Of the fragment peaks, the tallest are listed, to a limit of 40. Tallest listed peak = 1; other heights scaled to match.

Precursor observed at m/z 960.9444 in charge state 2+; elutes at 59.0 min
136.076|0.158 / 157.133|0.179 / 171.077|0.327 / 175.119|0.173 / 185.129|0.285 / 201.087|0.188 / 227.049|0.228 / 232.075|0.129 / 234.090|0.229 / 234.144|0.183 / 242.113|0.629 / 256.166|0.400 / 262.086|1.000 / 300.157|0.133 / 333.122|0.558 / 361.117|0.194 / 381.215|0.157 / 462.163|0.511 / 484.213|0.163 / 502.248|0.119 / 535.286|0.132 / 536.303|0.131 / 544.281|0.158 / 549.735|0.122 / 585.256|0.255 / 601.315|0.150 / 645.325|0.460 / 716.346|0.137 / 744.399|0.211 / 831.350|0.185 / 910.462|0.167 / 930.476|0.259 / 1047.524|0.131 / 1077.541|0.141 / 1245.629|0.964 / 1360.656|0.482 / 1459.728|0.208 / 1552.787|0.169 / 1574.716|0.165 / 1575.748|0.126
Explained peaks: 234.144 (y2) | 381.215 (y3) | 544.281 (y4) | 645.325 (y5) | 744.399 (y6) | 930.476 (y7) | 1077.541 (y8) | 1245.629 (y10) | 1360.656 (y11) | 1459.728 (y12) | 262.086 (b2) | 333.122 (b3) | 462.163 (b4) | 234.090 (a2) | 201.087 (int(AE)) | 232.075 (int(C[Carbamidomethyl]A)) | 300.157 (int(AEV)) | 361.117 (int(C[Carbamidomethyl]AE)) | 502.248 (int(PAFW)) | 601.315 (int(PAFWV)) | 136.076 (immonium Y)
Call: TC[Carbamidomethyl]AEVDPAFWVTYFSK (confidence 99%)
Error: -1.1 ppm
Bond coverage: 12 of 15

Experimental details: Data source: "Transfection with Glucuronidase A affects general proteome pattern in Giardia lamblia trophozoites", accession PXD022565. Species sampled: Giardia duodenalis assemblage B. Sample conditions: strain: WBC6; material: trophozoites; genotype: wild type (untransfected); medium: modified TYI-S-33. Digest: trypsin. Spectra were recorded on Q Exactive HF using HCD fragmentation.